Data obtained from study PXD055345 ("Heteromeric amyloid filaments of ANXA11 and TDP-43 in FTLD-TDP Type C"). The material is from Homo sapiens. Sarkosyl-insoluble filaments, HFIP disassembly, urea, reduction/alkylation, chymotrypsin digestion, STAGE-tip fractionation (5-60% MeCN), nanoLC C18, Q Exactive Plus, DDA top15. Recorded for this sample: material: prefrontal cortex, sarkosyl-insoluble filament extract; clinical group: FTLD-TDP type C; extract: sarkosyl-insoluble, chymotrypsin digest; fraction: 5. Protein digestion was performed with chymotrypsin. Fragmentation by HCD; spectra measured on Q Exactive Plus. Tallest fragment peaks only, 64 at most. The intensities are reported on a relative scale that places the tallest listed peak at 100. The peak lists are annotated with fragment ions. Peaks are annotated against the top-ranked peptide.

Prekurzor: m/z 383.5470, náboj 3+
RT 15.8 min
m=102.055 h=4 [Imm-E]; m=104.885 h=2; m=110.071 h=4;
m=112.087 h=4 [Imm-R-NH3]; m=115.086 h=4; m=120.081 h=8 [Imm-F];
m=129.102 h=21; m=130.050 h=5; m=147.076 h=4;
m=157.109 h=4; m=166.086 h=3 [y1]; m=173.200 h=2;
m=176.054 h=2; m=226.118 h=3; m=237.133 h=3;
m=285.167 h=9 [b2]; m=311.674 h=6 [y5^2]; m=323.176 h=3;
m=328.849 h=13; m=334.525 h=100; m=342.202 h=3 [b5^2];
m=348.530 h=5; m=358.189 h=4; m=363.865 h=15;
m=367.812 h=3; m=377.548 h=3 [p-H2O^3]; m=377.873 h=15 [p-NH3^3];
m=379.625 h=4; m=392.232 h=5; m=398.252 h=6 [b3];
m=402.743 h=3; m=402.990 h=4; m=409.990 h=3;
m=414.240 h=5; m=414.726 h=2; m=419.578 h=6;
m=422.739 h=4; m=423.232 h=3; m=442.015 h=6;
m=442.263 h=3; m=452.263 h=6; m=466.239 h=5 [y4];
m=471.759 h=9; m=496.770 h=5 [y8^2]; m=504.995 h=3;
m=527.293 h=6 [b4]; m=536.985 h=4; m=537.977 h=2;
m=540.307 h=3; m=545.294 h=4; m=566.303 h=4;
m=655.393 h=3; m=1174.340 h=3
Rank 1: RQLERSGRF, probability 98%
Mods: none
Molecular formula: C48H81N19O14
Monoisotopic mass: 1147.6210 Da
Precursor mass error: -1.6 ppm
Intensity explained: 21%
Cleavages seen: 6 of 8
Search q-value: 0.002
Species: Homo sapiens
Peptide ends: one end was not made by the enzyme